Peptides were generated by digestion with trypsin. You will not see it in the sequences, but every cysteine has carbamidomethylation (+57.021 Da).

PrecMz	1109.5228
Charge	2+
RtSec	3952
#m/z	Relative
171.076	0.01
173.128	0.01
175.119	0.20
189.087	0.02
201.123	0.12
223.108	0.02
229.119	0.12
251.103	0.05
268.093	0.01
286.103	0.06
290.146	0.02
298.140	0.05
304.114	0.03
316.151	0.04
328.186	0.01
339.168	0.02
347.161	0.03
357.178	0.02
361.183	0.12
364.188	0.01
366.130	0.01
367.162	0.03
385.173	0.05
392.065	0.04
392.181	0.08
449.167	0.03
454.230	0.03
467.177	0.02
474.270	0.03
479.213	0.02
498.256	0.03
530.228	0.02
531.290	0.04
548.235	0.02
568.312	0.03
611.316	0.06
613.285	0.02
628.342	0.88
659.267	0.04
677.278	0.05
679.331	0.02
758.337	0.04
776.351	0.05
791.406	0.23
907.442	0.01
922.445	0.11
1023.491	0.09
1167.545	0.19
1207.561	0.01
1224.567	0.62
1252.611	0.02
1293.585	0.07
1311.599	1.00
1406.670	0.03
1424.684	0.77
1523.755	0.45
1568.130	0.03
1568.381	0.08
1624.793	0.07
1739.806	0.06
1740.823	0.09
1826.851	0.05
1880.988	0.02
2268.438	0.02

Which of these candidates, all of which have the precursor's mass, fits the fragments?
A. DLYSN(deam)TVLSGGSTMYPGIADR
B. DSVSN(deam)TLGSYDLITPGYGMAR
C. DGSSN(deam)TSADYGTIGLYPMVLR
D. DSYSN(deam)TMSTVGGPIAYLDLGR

Candidate A. How many b and y ions match? 20 for A, 1 for B, 2 for C and 2 for D.

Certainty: 0.99
Peaks accounted for: 171.08 [internal ST-H2O], 175.12 [y1], 189.09 [internal ST], 201.12 [a2], 223.11 [internal YS-CO], 229.12 [b2], 251.10 [internal YS], 286.10 [internal SN(deam)T-H2O], 290.15 [y2], 298.14 [internal N(deam)TV-H2O], 304.11 [internal SN(deam)T], 316.15 [internal N(deam)TV], 357.18 [internal GIAD], 361.18 [y3], 364.19 [a3], 366.13 [internal YSN(deam)], 392.18 [b3], 454.23 [internal PGIAD], 467.18 [internal YSN(deam)T], 474.27 [y4], 479.21 [b4], 531.29 [y5], 611.32 [y6-NH3], 628.34 [y6], 677.28 [b6-H2O], 776.35 [b7-H2O], 791.41 [y7], 907.44 [b8], 922.45 [y8], 1023.49 [y9], 1167.55 [y11], 1224.57 [y12], 1293.59 [y13-H2O], 1311.60 [y13], 1406.67 [y14-H2O], 1424.68 [y14], 1523.76 [y15], 1624.79 [y16], 1826.85 [y18]